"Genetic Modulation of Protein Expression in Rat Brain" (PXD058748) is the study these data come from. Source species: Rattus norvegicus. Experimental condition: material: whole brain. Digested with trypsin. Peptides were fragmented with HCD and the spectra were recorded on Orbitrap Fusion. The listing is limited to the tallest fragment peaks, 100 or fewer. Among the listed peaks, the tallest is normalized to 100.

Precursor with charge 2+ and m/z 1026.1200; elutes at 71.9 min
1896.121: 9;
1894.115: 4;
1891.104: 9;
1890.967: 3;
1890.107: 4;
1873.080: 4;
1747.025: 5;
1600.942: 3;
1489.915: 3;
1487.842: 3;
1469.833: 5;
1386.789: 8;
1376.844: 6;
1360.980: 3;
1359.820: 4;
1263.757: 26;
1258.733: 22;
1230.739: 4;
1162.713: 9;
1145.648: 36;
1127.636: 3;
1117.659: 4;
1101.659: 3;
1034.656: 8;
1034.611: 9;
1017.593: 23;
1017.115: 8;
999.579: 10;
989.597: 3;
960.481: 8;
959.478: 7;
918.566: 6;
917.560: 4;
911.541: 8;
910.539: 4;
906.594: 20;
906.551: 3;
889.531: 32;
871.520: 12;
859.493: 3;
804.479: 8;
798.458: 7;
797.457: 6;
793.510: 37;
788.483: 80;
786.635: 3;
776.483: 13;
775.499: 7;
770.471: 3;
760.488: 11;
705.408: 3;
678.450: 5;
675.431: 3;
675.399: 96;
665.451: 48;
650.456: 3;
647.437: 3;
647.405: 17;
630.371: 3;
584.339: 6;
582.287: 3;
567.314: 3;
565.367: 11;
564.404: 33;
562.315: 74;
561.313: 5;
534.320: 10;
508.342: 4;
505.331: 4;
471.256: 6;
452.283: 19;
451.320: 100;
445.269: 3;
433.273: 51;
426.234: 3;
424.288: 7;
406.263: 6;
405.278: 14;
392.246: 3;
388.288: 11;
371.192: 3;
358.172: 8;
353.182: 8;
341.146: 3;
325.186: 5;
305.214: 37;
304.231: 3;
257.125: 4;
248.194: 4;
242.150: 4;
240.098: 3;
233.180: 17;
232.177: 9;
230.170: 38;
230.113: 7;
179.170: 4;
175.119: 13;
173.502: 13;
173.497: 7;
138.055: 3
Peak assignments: 451.32 is y1 | 564.40 is y2 | 665.45 is y3 | 793.51 is y4 | 906.59 is y5 | 1034.66 is y6 | 1162.71 is y7 | 1263.76 is y8 | 1376.84 is y9 | 1489.92 is y10 | 433.27 is b1 | 562.32 is b2 | 675.40 is b3 | 788.48 is b4 | 889.53 is b5 | 1017.59 is b6 | 1145.65 is b7 | 1258.73 is b8 | 1386.79 is b9 | 1487.84 is b10 | 647.44 is y3-H2O | 775.50 is y4-H2O | 776.48 is y4-NH3 | 1359.82 is y9-NH3 | 770.47 is b4-H2O | 871.52 is b5-H2O | 999.58 is b6-H2O | 1127.64 is b7-H2O | 1469.83 is b10-H2O | 405.28 is a1 | 534.32 is a2 | 647.41 is a3 | 760.49 is a4 | 989.60 is a6 | 1117.66 is a7 | 1230.74 is a8 | 1017.12 is p-H2O++ | 230.11 is internal-TQ | 242.15 is internal-QI | 257.13 is internal-QQ | 358.17 is internal-TQQ | 471.26 is internal-ITQQ | 305.21 is whole tag
Top hit: [TMTpro]-QELITQQIQTLK[TMTpro]
Probability correct: 99%
Mods: a TMTpro tag on the N-terminus and a TMTpro tag on K12; Formula: C79[13C]14H161N19[15N]4O27; Theoretical neutral mass: 2050.2283 Da; Mass error: -1.4 ppm; Explained intensity: 72%; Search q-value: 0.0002; Species: Rattus norvegicus; Precursor neutral mass: 2050.225 Da; Stretches of unproven order: none